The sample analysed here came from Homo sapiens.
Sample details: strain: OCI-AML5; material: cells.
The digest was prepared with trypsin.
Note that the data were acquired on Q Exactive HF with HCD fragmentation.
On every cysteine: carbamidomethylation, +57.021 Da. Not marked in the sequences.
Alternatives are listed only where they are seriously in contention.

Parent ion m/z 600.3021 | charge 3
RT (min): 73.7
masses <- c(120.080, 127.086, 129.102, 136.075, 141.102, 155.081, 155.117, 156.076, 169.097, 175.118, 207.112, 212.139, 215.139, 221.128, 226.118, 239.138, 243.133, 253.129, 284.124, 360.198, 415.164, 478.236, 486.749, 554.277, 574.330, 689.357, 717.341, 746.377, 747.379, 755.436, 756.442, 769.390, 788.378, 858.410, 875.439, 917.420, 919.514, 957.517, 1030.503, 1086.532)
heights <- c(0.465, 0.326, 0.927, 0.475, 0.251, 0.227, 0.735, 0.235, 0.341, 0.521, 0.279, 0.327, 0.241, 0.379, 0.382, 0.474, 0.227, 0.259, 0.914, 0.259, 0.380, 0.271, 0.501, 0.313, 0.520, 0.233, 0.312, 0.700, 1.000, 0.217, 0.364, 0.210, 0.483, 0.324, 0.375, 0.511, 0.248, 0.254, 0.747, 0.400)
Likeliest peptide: no confident match